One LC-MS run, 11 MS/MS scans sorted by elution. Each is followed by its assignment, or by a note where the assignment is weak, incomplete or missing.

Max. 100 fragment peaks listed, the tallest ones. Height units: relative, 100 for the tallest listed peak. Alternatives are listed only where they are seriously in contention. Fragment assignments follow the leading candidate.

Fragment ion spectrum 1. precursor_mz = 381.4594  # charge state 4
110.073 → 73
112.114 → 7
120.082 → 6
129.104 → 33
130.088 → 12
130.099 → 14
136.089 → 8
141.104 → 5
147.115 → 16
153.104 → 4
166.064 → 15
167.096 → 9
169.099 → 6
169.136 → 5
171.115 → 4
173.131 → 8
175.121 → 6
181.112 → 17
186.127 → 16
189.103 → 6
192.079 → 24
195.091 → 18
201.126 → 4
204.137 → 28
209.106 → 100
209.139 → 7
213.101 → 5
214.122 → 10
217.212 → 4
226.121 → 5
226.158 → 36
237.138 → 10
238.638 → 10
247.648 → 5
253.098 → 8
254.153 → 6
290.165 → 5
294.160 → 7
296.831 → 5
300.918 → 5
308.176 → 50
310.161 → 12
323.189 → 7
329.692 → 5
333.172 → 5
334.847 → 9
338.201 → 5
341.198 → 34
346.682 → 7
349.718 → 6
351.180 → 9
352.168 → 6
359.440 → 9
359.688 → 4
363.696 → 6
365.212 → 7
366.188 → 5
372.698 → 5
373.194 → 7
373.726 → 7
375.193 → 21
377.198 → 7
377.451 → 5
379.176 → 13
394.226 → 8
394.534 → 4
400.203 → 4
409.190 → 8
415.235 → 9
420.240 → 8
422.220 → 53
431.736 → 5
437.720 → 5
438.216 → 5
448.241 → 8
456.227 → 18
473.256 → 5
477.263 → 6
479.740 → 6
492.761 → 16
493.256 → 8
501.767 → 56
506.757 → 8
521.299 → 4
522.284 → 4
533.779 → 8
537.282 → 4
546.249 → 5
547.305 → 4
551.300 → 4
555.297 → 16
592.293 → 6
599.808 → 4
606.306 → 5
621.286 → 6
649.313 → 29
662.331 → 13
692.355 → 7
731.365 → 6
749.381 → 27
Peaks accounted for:
y1 147.115
y2 204.137
y3 341.198
y4 456.227
y5 555.297
y6 692.355
y6^2 346.682
y7 749.381
y7^2 375.193
y8^2 431.736
y9^2 473.256
y10^2 501.767
y10^3 334.847
y11^2 551.300
y14^4 363.696
b2 209.106
b3 308.176
b4 422.220
y1-18 129.104
y1-17 130.088
y2-18 186.127
y3-18 323.189
y4-18 438.216
y5-18 537.282
y7-18 731.365
y7-18^2 366.188
y10-18^2 492.761
y10-17^2 493.256
y12-17^2 599.808
b3-18 290.165
a2 181.112
a4 394.226
p-17^4 377.198
internal-GH-28 167.096
internal-IG 171.115
internal-GH 195.091
internal-VN 214.122
internal-HV 237.138
internal-DH 253.098
internal-GT[Dehydrated]I 254.153
internal-GHV 294.160
internal-HVN 351.180
internal-HVD 352.168
internal-GHVD 409.190
imm H 110.073
p-17^4 iso1 377.451
Putative peptide: AHVNVGT[Dehydrated]IGHVDHGK (prob. 0.90)
Modifications: dehydration on T7 | Precursor neutral mass: 1521.808 Da

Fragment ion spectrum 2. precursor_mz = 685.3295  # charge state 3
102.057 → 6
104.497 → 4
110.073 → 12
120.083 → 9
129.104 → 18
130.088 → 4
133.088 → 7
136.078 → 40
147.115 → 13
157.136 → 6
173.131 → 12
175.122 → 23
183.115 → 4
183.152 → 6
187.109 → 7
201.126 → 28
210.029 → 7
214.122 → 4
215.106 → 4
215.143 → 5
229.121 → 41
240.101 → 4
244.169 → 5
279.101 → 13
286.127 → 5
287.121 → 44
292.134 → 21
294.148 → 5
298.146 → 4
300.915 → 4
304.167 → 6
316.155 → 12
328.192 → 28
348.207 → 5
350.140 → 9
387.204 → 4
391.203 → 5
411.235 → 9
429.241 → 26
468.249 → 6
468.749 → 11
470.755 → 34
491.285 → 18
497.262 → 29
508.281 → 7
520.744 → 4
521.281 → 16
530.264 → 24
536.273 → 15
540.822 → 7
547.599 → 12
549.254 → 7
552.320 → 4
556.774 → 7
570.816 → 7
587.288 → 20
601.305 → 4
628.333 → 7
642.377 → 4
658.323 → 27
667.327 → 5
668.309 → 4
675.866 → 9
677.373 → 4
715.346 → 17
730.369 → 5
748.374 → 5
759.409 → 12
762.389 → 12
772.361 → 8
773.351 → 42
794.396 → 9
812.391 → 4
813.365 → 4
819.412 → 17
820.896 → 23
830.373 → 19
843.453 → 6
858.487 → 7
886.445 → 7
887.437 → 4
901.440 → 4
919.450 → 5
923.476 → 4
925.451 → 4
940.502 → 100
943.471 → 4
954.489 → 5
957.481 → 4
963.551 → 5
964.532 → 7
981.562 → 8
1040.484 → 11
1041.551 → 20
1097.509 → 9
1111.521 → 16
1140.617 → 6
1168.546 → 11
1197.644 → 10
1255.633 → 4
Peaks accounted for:
y1 175.122
y2 304.167
y4 530.264
y5 601.305
y6 658.323
y7 773.351
y8 886.445
y9 957.481
b7 748.374
b8 819.412
b10 1097.509
b10^2 549.254
b11 1168.546
b4-17 387.204
b7-18 730.369
imm E 102.057
imm F 120.083
imm Y 136.078
Putative peptide: KGFAE[Carbamidomethyl]ASAYDAIDGAPEER (prob. 0.55); KGFAEASAYD[Carbamidomethyl]AIDGAPEER (prob. 0.10); none of these (prob. 0.35)
The site of the modification is ambiguous.
Precursor neutral mass: 2052.967 Da

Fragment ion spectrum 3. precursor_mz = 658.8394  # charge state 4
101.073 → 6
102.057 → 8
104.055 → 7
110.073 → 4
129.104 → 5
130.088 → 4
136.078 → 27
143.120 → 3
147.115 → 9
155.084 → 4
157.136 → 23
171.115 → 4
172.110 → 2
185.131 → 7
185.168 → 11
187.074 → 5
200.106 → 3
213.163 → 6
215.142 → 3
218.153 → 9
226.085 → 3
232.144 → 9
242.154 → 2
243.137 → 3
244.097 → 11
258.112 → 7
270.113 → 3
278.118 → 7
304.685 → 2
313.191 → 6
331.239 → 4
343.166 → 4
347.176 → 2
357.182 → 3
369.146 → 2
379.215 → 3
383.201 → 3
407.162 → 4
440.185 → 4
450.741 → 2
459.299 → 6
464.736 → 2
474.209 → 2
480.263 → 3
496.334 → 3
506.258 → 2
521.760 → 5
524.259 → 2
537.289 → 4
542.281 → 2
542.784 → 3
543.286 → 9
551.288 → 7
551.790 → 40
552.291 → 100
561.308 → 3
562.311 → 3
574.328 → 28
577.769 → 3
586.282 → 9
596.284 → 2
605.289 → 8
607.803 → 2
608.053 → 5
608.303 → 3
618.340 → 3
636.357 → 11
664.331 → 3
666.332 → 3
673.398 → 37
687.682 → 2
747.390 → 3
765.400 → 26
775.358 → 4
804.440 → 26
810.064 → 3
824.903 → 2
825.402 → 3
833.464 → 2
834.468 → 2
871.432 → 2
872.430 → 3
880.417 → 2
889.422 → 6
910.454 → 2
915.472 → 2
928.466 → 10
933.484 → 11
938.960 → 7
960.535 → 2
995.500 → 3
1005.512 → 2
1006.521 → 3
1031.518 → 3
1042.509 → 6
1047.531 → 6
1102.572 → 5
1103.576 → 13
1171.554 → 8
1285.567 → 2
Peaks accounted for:
y1 147.115
y4 496.334
y14^2 824.903
y15^2 889.422
y16^2 938.960
y17^2 995.500
y18^3 687.682
b2 185.131
b3 313.191
y1-18 129.104
y1-17 130.088
y15-18^2 880.417
b6-18 552.291
a2 157.136
imm Q 101.073
imm E 102.057
imm H 110.073
y14^2 iso1 825.402
Putative peptide: AIQAGEALVEVSHC[Carbamidomethyl]GVC[Carbamidomethyl]HTDLHVK at M+2 (prob. 0.90)
Modifications: carbamidomethylation on C14 and carbamidomethylation on C17 | Precursor neutral mass: 2631.328 Da (M+2 peak)

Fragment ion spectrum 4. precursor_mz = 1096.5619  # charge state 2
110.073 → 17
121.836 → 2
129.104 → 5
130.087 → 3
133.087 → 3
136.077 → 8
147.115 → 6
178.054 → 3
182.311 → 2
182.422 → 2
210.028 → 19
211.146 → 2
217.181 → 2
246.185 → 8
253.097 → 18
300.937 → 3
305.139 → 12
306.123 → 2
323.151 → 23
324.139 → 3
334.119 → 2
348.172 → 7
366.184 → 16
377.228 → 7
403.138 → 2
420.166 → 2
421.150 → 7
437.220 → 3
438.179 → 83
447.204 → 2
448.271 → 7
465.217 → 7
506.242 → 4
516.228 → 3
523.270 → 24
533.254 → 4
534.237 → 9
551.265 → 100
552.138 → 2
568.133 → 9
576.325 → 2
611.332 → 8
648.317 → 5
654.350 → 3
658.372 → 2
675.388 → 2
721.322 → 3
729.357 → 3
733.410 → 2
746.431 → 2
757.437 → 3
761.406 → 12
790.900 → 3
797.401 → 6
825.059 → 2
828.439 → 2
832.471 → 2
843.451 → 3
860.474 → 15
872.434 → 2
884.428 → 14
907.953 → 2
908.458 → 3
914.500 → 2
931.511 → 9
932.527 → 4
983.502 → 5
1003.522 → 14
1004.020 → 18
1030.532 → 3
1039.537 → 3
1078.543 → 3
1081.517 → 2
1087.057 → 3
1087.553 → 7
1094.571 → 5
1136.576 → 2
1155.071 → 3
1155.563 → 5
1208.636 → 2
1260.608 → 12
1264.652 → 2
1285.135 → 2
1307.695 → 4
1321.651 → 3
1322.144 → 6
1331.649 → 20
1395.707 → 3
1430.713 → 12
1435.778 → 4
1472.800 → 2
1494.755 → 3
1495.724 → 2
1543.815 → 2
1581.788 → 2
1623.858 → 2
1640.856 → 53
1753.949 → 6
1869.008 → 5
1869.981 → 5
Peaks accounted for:
y1 147.115
y2 246.185
y3 377.228
y5 611.332
y7 797.401
y8 884.428
y9 983.502
y11 1260.608
y12 1331.649
y13 1430.713
y14 1543.815
y15 1640.856
y16 1753.949
y18^2 1003.522
b3 323.151
b4 438.179
b5 551.265
b6 648.317
b7 761.406
b8 860.474
b9 931.511
b10 1094.571
b12 1307.695
b12^2 654.350
b15^2 790.900
b16^2 872.434
b17^2 907.953
y1-18 129.104
y1-17 130.087
y19-17^2 1030.532
b3-18 305.139
b3-17 306.123
b4-18 420.166
b4-17 421.150
b5-18 533.254
b5-17 534.237
b8-17 843.451
a5 523.270
a7 733.410
p-18^2 1087.057
p-17^2 1087.553
internal-LP 211.146
internal-HD 253.097
internal-HDL 366.184
internal-AHDL 437.220
imm H 110.073
imm Y 136.077
b17^2 iso1 908.458
y18^2 iso1 1004.020
Putative peptide: NAHDLPIVAYNVSGEYAMVK at M+1 (prob. 0.99)
Modifications: none | Precursor neutral mass: 2191.109 Da (M+1 peak)

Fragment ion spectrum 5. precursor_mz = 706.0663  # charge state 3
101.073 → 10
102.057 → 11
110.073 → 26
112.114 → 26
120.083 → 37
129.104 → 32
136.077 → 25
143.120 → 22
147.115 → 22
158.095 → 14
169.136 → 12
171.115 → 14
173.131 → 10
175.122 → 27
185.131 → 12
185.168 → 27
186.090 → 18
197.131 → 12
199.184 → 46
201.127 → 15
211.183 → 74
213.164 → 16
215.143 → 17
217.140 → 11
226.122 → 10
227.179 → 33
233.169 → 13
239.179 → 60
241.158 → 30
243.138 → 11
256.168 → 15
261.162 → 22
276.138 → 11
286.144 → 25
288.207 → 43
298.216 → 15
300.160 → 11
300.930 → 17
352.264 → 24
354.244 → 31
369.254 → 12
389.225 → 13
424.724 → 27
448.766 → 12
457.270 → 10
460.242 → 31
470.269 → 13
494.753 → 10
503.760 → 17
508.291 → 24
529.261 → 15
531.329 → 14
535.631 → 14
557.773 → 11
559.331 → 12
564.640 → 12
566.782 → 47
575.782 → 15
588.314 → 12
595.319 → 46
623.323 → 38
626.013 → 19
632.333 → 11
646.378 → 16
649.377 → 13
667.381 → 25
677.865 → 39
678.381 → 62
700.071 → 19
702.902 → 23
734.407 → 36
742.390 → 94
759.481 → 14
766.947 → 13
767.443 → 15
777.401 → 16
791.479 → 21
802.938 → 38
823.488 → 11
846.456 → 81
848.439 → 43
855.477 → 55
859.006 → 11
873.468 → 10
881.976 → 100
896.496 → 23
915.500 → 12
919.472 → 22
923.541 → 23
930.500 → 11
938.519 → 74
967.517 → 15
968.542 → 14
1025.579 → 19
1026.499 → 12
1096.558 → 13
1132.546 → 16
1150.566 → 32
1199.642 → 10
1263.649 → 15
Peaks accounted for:
y1 175.122
y2 288.207
y8 930.500
y12^2 677.865
y13^2 734.407
y14^2 802.938
y15^2 846.456
y16^2 881.976
y17^2 938.519
y17^3 626.013
b2 241.158
b3 354.244
b6 649.377
y1-17 158.095
y7-18 855.477
a2 213.164
internal-GEV 286.144
internal-LLA 298.216
imm E 102.057
imm H 110.073
Putative peptide: [Formyl]-VLLASHLGRPNGEVVEELR (prob. 0.75); none of these (prob. 0.25)
Precursor neutral mass: 2115.177 Da

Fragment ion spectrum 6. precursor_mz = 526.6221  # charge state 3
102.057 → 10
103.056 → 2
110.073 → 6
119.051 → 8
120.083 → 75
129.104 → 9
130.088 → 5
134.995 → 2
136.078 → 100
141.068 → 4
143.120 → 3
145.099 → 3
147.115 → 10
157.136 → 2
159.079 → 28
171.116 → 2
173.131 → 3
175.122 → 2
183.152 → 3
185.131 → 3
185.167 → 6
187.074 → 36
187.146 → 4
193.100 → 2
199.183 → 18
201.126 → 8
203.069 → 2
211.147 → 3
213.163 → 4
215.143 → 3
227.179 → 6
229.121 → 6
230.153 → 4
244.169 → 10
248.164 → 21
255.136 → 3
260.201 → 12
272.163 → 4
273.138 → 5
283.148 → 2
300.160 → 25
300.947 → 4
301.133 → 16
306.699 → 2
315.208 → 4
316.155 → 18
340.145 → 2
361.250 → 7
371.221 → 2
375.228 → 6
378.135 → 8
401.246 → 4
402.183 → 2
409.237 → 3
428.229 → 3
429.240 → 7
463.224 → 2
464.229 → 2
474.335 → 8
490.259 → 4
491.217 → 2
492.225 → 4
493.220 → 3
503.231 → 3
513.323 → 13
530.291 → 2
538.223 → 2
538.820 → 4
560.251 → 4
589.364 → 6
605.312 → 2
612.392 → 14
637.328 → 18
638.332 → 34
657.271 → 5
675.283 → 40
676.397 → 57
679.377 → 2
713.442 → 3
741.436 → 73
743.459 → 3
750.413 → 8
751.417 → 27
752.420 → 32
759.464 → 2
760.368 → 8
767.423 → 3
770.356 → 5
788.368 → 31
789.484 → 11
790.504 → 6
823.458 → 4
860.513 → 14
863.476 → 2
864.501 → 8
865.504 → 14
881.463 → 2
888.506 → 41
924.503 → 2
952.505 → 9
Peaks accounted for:
y1 147.115
y2 248.164
y3 361.250
y4 474.335
y5 589.364
y6 676.397
y7 789.484
b2 301.133
b3 402.183
b4 503.231
b5 560.251
b6 675.283
b7 788.368
y1-18 129.104
y1-17 130.088
y2-18 230.153
b6-18 657.271
b7-18 770.356
a2 273.138
a7 760.368
internal-ISD 316.155
internal-DLIS 429.240
imm H 110.073
imm Y 136.078
Putative peptide: HYTTGDLISDLITK at M+1 (prob. 0.99)
Modifications: none | Precursor neutral mass: 1576.844 Da (M+1 peak)

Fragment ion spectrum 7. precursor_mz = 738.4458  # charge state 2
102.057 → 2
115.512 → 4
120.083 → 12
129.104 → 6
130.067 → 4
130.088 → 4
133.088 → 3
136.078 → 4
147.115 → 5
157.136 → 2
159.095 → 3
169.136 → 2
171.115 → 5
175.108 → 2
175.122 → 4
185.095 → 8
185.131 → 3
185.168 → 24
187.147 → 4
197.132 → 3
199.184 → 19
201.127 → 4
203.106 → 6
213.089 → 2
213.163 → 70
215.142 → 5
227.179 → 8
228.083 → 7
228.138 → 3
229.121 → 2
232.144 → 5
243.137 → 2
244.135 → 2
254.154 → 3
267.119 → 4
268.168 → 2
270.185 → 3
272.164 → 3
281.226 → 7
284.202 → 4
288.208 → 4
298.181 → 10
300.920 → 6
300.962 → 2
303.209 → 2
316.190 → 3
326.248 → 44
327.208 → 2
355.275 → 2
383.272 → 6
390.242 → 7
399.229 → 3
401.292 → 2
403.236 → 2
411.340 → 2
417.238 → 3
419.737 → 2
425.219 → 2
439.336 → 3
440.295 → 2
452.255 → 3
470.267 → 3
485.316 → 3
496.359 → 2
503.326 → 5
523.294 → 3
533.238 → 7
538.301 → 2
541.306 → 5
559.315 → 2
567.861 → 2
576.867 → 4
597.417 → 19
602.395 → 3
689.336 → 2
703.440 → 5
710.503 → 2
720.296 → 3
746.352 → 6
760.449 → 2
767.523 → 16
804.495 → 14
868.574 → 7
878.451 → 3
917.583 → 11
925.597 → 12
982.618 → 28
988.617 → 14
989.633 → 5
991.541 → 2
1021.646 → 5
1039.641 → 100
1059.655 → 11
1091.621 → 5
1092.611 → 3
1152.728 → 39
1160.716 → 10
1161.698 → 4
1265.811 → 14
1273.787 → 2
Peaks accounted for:
y1 147.115
y2 303.209
y3 390.242
y4 503.326
y5 602.395
y6 703.440
y7 804.495
y8 917.583
y9 988.617
y10 1059.655
y11 1160.716
y12 1273.787
b2 203.106
b3 316.190
b4 417.238
b6 559.315
y1-18 129.104
y1-17 130.088
y4-18 485.316
b2-18 185.095
b3-18 298.181
b4-18 399.229
b5-18 470.267
b6-18 541.306
a2 175.108
Putative peptide: TTLTAAITTVLSK[Formyl]K (prob. 0.75); TTLTAAITTVLS[Formyl]KK (prob. 0.15)
The site of the modification is ambiguous.
Precursor neutral mass: 1474.877 Da

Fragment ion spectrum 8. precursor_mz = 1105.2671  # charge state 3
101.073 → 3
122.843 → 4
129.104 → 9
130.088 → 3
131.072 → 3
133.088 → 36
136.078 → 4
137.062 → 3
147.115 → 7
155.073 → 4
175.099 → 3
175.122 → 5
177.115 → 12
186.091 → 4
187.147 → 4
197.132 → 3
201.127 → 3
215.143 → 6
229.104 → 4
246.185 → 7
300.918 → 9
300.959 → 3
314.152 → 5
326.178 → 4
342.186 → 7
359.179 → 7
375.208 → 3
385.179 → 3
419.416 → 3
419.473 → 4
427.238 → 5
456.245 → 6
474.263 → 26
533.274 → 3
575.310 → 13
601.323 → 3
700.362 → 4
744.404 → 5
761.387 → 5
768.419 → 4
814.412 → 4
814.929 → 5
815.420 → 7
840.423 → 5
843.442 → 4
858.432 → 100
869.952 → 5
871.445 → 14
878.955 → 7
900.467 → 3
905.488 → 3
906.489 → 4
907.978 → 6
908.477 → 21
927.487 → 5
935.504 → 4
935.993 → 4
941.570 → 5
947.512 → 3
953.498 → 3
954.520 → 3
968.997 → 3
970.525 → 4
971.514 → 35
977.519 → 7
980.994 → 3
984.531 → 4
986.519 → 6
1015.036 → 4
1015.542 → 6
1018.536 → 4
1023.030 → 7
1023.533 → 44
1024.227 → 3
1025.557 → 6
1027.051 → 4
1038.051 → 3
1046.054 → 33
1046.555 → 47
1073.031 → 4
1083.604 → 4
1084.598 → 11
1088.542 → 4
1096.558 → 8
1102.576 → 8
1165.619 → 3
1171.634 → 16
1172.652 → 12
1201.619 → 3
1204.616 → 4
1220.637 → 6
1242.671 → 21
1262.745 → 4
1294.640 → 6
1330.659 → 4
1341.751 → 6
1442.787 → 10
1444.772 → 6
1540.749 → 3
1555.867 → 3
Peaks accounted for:
y1 147.115
y4 474.263
y5 575.310
y8 858.432
y9 971.514
y10 1084.598
y11 1171.634
y12 1242.671
y13 1341.751
y14 1442.787
y15 1555.867
b7 744.404
b10 1102.576
b12 1330.659
b17^2 878.955
y1-18 129.104
y1-17 130.088
y4-18 456.245
y8-18 840.423
y9-18 953.498
b14-17 1540.749
b17-18^2 869.952
a2 215.143
internal-PMI 342.186
internal-MIN 359.179
internal-PGET 385.179
Putative peptide: LESANTKPFNPMINAGAITVASLLPGETPTEK at M+2 (prob. 0.85); none of these (prob. 0.15)
Modifications: none | Precursor neutral mass: 3312.779 Da (M+2 peak)

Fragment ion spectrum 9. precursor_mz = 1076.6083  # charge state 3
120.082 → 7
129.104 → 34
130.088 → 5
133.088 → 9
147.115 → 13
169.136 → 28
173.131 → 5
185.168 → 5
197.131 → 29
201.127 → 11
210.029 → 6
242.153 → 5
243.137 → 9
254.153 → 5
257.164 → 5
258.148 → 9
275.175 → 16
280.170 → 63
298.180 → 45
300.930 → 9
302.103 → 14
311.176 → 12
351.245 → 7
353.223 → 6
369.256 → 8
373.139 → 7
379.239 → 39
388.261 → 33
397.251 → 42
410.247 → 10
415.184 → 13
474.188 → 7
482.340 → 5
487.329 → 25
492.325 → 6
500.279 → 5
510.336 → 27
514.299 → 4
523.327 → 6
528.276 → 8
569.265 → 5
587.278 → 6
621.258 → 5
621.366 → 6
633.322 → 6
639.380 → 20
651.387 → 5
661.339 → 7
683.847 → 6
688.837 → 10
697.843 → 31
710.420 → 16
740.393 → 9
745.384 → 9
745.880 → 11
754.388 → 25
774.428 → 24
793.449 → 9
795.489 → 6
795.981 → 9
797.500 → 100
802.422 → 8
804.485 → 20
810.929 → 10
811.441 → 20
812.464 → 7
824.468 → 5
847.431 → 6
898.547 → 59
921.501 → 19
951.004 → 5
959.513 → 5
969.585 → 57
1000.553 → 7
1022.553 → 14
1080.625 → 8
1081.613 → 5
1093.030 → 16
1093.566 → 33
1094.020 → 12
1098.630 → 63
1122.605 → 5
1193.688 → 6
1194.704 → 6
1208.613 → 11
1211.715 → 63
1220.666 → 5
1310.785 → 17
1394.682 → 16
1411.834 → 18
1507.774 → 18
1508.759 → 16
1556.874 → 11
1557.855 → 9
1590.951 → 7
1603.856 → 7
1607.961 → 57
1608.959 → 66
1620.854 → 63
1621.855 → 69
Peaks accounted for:
y1 147.115
y2 275.175
y3 388.261
y4 487.329
y7 797.500
y8 898.547
y9 969.585
y10 1098.630
y11 1211.715
y12 1310.785
y13 1411.834
y15 1607.961
y15^2 804.485
b6 661.339
b7 774.428
b8 921.501
b9 1022.553
b11 1208.613
b12^2 633.322
b13 1394.682
b13^2 697.843
b14 1507.774
b14^2 754.388
b15 1620.854
b15^2 810.929
b18^2 959.513
y1-18 129.104
y1-17 130.088
y2-18 257.164
y2-17 258.148
y10-18 1080.625
y10-17 1081.613
b13-18^2 688.837
b14-18^2 745.384
b14-17^2 745.880
b15-17^2 802.422
b18-17^2 951.004
internal-PV-28 169.136
internal-VT-28 173.131
internal-PV 197.131
internal-VT 201.127
internal-QI 242.153
internal-EL 243.137
internal-PVT-18 280.170
internal-PVT 298.180
internal-N[Deamidated]GE 302.103
internal-PNV 311.176
internal-AN[Deamidated]GE 373.139
internal-PVTV 397.251
internal-PNVV 410.247
internal-PVTVI 510.336
internal-PNVVL 523.327
internal-PVTVIE 639.380
internal-PNVVLQ 651.387
imm F 120.082
y15 iso1 1608.959
b15 iso1 1621.855
Putative peptide: KVGM[Oxidation]TQIFTAN[Deamidated]GELIPVTVIEATPNVVLQK (prob. 0.95)
Modifications: oxidation on M4 and deamidation on N11 | Precursor neutral mass: 3226.803 Da

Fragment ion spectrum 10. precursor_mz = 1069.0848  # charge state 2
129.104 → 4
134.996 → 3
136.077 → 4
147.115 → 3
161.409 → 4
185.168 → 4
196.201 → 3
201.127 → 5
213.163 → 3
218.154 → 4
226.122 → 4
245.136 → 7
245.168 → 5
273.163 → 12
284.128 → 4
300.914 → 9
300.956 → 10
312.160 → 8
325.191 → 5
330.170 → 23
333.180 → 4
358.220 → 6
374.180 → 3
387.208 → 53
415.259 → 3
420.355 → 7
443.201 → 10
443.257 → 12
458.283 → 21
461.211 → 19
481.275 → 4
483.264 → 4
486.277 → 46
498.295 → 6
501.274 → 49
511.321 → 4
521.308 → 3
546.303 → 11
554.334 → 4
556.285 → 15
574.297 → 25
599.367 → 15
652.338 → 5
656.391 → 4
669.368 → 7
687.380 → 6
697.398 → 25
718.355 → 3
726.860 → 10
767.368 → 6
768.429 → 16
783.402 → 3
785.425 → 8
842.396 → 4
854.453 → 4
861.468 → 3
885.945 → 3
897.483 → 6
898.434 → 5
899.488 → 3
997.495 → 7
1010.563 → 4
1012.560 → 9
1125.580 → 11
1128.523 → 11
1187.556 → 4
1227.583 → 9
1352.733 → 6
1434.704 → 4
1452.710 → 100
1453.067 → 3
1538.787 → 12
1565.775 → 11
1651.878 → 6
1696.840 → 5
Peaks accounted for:
y1 147.115
y2 218.154
y3 333.180
y5 501.274
y7 697.398
y8 768.429
y9 897.483
y10 1010.563
y11 1125.580
y13 1352.733
y15 1538.787
y16 1651.878
b2 273.163
b3 387.208
b4 486.277
b5 599.367
b6 656.391
b7 785.425
b9 1012.560
y1-18 129.104
y2-17 201.127
y5-18 483.264
a2 245.168
a4 458.283
internal-PAD 284.128
Putative peptide: [Delta:H(2)C(2)]-VFNVLGENIDLEAPVPADAK (prob. 0.90)
Modifications: an acetaldehyde adduct on the N-terminus | Precursor neutral mass: 2136.155 Da

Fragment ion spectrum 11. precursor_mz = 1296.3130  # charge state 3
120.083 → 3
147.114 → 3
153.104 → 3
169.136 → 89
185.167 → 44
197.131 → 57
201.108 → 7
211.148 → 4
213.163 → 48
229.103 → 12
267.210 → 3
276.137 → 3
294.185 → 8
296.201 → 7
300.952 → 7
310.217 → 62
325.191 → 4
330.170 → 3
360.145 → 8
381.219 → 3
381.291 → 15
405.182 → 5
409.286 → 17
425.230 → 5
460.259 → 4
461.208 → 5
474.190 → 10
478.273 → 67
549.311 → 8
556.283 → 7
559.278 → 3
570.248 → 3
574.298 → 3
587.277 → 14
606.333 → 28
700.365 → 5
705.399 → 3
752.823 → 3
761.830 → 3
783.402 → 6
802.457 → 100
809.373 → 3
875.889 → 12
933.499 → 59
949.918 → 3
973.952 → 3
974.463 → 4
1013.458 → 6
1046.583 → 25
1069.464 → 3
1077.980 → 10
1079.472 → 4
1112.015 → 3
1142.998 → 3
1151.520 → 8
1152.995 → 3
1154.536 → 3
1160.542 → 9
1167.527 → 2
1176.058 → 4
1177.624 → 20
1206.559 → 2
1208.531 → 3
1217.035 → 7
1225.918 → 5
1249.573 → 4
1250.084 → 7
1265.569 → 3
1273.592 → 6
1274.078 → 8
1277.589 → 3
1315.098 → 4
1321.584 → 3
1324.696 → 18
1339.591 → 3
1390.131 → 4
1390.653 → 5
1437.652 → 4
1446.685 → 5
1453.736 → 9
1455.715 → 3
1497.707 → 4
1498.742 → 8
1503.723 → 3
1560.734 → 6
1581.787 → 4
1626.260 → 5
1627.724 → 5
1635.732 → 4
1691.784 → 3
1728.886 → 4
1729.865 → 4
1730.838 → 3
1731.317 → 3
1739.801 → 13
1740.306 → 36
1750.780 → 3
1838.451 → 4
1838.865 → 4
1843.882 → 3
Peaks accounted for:
y1 147.114
y2 294.185
y3 381.219
y4 478.273
y5 549.311
y6 606.333
y7 705.399
y8 802.457
y9 933.499
y10 1046.583
y11 1177.624
y12 1324.696
y13 1453.736
y14 1581.787
y15 1728.886
y27^2 1446.685
b2 213.163
b3 310.217
b4 409.286
b17 1729.865
y4-18 460.259
y32-17^2 1731.317
b24-17^2 1273.592
a2 185.167
a4 381.291
internal-PV-28 169.136
internal-PV 197.131
internal-PM-28 201.108
internal-LP 211.148
internal-PM 229.103
internal-FQ 276.137
internal-PVGA 325.191
internal-PMM 360.145
internal-FQE 405.182
internal-PVPM 425.230
internal-PMMN 474.190
internal-PMMNI 587.277
internal-PMMNII 700.365
imm F 120.083
Putative peptide: VLPVPMMNIIN[Ammonia-loss]GGSHADNSIDFQEFMIMPVGAPSFK (prob. 0.55); VLPVPMMNIINGGSHADN[Ammonia-loss]SIDFQEFMIMPVGAPSFK (prob. 0.10); none of these (prob. 0.35)
The site of the modification is ambiguous.
Precursor neutral mass: 3885.917 Da

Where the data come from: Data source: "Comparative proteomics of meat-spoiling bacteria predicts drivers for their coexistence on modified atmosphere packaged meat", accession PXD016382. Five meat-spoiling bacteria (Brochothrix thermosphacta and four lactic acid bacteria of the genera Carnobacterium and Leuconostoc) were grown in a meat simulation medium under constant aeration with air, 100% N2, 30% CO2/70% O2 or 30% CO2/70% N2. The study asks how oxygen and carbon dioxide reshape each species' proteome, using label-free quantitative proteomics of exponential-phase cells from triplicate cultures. Recorded for this sample: material: bacterial cells; medium: meat simulation medium; time: exponential growth phase. Protease used: trypsin. MS instrument: Q Exactive HF-X | fragmentation: HCD.